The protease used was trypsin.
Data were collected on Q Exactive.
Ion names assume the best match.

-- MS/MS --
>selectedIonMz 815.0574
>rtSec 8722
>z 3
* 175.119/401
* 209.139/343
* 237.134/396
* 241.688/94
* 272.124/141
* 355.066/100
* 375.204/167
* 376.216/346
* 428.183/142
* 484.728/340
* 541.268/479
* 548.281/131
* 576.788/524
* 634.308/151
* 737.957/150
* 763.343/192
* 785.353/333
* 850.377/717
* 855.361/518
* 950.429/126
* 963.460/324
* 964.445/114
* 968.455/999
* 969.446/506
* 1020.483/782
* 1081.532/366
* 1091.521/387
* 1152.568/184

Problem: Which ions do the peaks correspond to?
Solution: 376.216 = y3 +TQK | 634.308 = y5 +EE | 763.343 = y6 +E | 850.377 = y7 +S | 963.460 = y8 +L | 1020.483 = y9 +G | 1091.521 = y10 +A | 855.361 = b8 | 428.183 = b8²⁺ | 968.455 = b9 +L | 484.728 = b9²⁺ | 1081.532 = b10 +I | 541.268 = b10²⁺ | 1152.568 = b11 +A | 576.788 = b11²⁺ | 950.429 = b9-H2O | 272.124 = internal-AAE

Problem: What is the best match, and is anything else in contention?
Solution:
#1 HPDSTTLCLIAAEAGLSEEETQK (firm, 99%)

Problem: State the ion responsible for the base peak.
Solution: The peak at m/z 968.455 is b9: the first 9 residues (HPDSTTLCL), charge 1+.

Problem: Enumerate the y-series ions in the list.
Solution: y3, y5, y6, y7, y8, y9 and y10.

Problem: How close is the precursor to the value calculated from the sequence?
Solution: From the calculated m/z, 815.0601, an error of -3.3 ppm follows.

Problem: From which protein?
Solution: Homeodomain-only protein (HOPX, F7EU22, Macaca mulatta), residues 27 to 49.